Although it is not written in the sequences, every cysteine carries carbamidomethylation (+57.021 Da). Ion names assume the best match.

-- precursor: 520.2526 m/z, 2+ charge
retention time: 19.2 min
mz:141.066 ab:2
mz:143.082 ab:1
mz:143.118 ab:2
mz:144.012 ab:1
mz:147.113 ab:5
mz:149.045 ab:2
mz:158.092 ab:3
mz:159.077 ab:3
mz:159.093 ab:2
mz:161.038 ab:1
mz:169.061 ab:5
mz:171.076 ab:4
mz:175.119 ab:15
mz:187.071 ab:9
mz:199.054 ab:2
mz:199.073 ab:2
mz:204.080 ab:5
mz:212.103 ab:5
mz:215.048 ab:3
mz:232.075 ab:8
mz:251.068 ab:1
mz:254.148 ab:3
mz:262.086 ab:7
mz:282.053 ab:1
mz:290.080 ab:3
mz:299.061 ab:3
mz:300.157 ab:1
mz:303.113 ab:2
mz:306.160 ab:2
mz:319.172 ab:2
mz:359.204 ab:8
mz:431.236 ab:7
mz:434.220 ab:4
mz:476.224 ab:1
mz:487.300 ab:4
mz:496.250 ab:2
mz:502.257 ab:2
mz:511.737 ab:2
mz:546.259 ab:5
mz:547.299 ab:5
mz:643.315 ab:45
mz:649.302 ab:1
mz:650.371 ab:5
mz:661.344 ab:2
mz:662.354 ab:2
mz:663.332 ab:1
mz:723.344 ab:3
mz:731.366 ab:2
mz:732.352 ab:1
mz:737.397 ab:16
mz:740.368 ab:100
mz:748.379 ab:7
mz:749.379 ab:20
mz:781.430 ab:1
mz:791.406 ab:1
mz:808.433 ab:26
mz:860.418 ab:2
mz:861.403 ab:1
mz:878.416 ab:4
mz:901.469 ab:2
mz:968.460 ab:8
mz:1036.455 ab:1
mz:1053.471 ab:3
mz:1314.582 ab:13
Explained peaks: 175.12 = y1, 359.20 = y3, 487.30 = y4, 737.40 = y6, 808.43 = y7, 968.46 = y8, 232.08 = b2, 303.11 = b3, 158.09 = y1-NH3, 791.41 = y7-NH3, 476.22 = y8-NH3(2+), 204.08 = a2, 511.74 = p-NH3(2+)
Candidate: ACASYKPSR (confident, 99%)
Modified residues: only the fixed ones | Calculated mass: 1038.4917 Da | Bond coverage: 6 of 8 | From protein: Complement C5 (C5, P01031) | Location: 1404-1412 | Stretches of unproven order: S4-Y5, P7-S8

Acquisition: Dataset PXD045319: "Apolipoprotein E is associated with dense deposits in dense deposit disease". The sample was obtained from Homo sapiens. Sample details: material: laser-microdissected glomeruli (FFPE kidney biopsy); clinical group: dense deposit disease. The protein sample was treated with trypsin for digestion.